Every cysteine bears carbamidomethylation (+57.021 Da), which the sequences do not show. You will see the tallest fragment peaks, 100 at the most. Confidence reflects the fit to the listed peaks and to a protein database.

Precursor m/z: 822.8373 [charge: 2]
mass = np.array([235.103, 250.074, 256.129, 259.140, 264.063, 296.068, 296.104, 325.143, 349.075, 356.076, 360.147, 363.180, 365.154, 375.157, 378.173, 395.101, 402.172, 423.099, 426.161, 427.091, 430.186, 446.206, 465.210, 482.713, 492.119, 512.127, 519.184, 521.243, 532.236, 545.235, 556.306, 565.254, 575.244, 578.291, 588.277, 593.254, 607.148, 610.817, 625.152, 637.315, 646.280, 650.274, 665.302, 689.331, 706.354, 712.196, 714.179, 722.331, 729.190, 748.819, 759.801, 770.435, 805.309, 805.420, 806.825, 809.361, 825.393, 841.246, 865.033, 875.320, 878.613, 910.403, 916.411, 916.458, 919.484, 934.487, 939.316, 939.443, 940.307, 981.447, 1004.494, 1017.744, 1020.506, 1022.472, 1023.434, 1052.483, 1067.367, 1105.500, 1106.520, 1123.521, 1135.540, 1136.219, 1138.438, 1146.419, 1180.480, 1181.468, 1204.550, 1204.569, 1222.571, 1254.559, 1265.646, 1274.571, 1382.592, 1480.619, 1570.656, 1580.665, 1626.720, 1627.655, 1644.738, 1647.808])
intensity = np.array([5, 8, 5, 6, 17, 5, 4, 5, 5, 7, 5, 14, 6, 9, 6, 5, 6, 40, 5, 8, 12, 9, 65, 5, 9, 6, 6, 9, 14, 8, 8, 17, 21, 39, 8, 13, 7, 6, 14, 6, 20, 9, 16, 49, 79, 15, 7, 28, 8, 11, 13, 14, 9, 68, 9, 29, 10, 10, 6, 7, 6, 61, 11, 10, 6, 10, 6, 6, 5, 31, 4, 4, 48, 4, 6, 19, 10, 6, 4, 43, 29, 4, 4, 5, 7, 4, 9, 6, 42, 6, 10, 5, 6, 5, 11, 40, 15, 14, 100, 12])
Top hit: M[Oxidation]DCSDSQVQLSCAK - 0.99
Modified residues: oxidation on M1 | Error: +0.7 ppm | Share of listed intensity explained: 38% | Bond coverage: 9 of 13 | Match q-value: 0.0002 | From protein: Leucine rich repeat containing 37 (Lrrc37, A2A9H6) | Protein's organism: Mus musculus | Order taken from the database: M1-D2, S11-K14
Ion assignments:
y6+	706.354
y7+	805.420
y4+	465.210
y6-NH3+	689.331
y9+	1020.506
y11+	1222.571
b3+	423.099
y5+	578.291
y10+	1135.540
b6+	712.196
b5+	625.152
b9+	1067.367
y8-NH3+	916.458
b4-H2O+	492.119
b8-CH4SO+	875.320
b10+	1180.480
b5-H2O+	607.148
y12+	1382.592
y11-H2O+	1204.569
b8+	939.316
a3+	395.101
y13-NH3+	1480.619

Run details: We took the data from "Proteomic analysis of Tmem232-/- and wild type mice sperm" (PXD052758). The sample derives from Mus musculus. The sample: material: sperm from caudal epididymis; time: 8 weeks old; multiplexed genotypes: Tmem232 knockout and wild type. The digesting enzyme was trypsin. Mass spectrometer: timsTOF Pro. Fragments with a clear isotope pattern were recalculated as singly charged ions.